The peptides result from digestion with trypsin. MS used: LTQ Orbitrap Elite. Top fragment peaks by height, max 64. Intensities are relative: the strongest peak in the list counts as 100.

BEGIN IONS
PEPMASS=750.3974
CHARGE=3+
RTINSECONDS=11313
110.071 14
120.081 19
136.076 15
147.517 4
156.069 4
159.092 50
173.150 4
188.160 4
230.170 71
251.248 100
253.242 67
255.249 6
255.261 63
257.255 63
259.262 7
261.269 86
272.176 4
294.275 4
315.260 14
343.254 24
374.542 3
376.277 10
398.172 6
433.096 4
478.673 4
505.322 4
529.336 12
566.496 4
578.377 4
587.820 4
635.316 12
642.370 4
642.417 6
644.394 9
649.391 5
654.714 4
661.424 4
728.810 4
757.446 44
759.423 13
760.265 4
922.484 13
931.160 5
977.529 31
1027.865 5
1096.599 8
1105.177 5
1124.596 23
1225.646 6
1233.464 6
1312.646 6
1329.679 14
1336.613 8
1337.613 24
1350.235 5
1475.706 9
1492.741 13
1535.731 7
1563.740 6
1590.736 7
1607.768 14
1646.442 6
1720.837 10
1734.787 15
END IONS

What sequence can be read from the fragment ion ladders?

The precursor ion (m/z 750.3974, charge 3+) has a neutral mass of 2248.170 Da.

y series from the C-terminal end, starting value H2O + H+ (19.018):
y1 376.277: +357.259 = K(+229.16)
y2 505.322: +129.045 = E
y3 661.424: +156.102 = R
y ion 1329.679: +668.255 = unidentified residues
y ion 1492.741: +163.062 = Y
y ion 1607.768: +115.027 = D
Mass difference, last y ion to MH+: 641.41 = unidentified residues

Take a proton (1.007) as the start and read the b series from the N-terminus:
b1 343.254: +342.247 = L/I with the terminal +229.16
b2 529.336: +186.082 = W
b3 642.417: +113.081 = L/I
b4 757.446: +115.029 = D
b6 977.529: +220.083 = a mass that would fit G + Y
b7 1124.596: +147.067 = F

Between the cleavages of b 977.529 and y 1329.679, by the precursor mass: 57.02 = G
Between the cleavages of b 1124.596 and y 661.424, by the precursor mass: 464.16 = unidentified residues

Putting the steps together: [TMT6plex]-LWLDYGF[464.16 Da]REK[TMT6plex]. This is not a full sequence. L = Leu or Ile.

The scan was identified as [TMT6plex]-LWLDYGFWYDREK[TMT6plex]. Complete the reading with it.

The gap of 464.16 is WYD, calculated 464.170.
Total: 2248.172 Da calculated, 2248.170 Da from the precursor.

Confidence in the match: high
What each peak is: [(120.081, "imm(F)"), (136.076, "imm(Y)"), (159.092, "imm(W)"), (230.170, "tag ion"), (315.260, "a1"), (343.254, "b1"), (376.277, "y1"), (505.322, "y2"), (529.336, "b2"), (642.417, "b3"), (644.394, "y3-NH3"), (661.424, "y3"), (757.446, "b4"), (759.423, "y4-NH3"), (922.484, "y5-NH3"), (977.529, "b6"), (1096.599, "a7"), (1124.596, "b7"), (1312.646, "y8-NH3"), (1329.679, "y8"), (1475.706, "y9-NH3"), (1492.741, "y9"), (1590.736, "y10-NH3"), (1607.768, "y10")]